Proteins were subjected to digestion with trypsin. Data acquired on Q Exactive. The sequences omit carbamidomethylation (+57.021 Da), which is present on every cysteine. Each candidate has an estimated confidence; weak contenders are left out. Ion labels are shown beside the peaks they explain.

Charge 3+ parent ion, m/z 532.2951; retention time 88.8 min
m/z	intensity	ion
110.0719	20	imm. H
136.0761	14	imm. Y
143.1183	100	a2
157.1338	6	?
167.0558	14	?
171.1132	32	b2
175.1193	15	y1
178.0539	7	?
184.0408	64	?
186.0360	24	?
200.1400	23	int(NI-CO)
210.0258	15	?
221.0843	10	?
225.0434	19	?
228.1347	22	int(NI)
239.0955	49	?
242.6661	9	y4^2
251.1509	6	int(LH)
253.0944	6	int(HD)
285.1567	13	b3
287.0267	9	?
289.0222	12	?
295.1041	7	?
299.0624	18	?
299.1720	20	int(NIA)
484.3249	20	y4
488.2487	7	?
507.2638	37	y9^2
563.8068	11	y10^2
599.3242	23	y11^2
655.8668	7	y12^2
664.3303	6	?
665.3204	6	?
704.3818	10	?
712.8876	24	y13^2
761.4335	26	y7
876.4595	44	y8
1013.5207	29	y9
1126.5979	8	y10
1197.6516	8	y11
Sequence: AVNIALHDGGYPLVR
Probability correct: 99%
Theoretical neutral mass: 1593.8627 Da | Bond coverage: 9 of 14 | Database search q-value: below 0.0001 | Neutral mass: 1593.863 Da